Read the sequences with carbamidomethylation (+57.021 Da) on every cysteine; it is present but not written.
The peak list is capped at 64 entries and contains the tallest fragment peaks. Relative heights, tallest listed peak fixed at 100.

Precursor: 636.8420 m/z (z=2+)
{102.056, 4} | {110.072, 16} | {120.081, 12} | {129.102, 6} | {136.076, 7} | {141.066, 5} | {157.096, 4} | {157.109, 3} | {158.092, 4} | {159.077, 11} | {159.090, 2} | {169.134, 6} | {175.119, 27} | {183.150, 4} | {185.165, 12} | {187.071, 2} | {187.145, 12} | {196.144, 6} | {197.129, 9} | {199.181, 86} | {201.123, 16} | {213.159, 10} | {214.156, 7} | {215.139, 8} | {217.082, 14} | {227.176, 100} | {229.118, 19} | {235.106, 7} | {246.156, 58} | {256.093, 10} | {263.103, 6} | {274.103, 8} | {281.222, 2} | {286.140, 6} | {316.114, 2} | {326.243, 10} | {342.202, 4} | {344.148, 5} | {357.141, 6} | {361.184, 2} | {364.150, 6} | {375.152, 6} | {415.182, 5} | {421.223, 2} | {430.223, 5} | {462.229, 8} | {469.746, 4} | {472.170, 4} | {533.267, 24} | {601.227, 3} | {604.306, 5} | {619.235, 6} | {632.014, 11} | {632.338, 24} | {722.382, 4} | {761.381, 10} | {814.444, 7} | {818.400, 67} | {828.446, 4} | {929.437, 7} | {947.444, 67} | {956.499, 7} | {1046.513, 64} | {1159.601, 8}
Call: ILVEGEVATDAR - 99%
Formula: C54H93N15O20
Calculated mass: 1271.6721 Da
Precursor error: -2.1 ppm
Share of listed intensity explained: 75%
Backbone bonds with an ion: 11 of 11
Protein match: BON domain-containing protein (FRAAL0713, Q0RSS3)
Neutral mass: 1271.669 Da
Order not shown by the fragments: none
Fragment matches: y1+ 175.119, y2+ 246.156, y3+ 361.184, y4+ 462.229, y5+ 533.267, y6+ 632.338, y7+ 761.381, y8+ 818.400, y9+ 947.444, y10+ 1046.513, y11+ 1159.601, b2+ 227.176, b3+ 326.243, y1-H2O+ 157.109, y1-NH3+ 158.092, y9-H2O+ 929.437, a2+ 199.181, internal EG-CO 159.077, internal LV-CO 185.165, internal EG 187.071, internal VE-CO 201.123, internal LV 213.159, internal TD 217.082, internal VE 229.118, internal VEG 286.140, internal EGE 316.114, internal LVE 342.202, internal VEGE 415.182, imm E 102.056

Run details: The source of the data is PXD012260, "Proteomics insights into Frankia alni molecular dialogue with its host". The sample is from Frankia alni ACN14a. Protein digestion was performed with trypsin. Acquired on Q Exactive.